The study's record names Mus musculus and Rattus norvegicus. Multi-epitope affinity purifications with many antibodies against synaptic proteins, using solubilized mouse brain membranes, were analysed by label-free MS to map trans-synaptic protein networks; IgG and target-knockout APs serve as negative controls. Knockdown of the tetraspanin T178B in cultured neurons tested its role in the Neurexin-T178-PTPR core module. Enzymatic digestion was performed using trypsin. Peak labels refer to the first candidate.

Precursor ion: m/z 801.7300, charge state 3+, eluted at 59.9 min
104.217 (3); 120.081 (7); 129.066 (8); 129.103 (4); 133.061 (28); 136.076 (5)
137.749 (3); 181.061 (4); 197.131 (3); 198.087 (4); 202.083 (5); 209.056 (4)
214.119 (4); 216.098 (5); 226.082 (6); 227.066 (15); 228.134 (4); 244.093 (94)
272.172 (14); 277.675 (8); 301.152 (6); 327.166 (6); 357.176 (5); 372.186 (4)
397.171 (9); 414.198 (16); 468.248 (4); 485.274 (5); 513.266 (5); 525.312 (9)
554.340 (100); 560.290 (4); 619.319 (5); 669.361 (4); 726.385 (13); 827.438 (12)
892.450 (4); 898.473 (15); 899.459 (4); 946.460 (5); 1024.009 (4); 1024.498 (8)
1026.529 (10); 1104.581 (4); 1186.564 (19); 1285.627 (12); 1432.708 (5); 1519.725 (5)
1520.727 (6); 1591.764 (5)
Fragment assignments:
272.172	y2 +PR
554.340	y4 +PK(cam)
277.675	y4++
669.361	y5 +D
726.385	y6 +G
827.438	y7 +T
898.473	y8 +A
1026.529	y9 +Q
1186.564	y10 +C(cam)
1285.627	y11 +V
1432.708	y12 +F
1519.725	y13 +S
1024.009	y20++
244.093	b2 +DQ
357.176	b3 +I
414.198	b4 +G
513.266	b5 +V
226.082	b2-H2O
227.066	b2-NH3
397.171	b4-NH3
216.098	a2
485.274	a5
202.083	int(SGG)
214.119	int(GGV)
228.134	int(GVA)
301.152	int(QAT)
120.081	F immonium
1520.727	y13 isotope
Best match: DQIGVSGGVASFVC(cam)QATGDPK(cam)PR, medium, 75%; alternatively anything else, very low, 25%
Precursor neutral mass: 2402.168 Da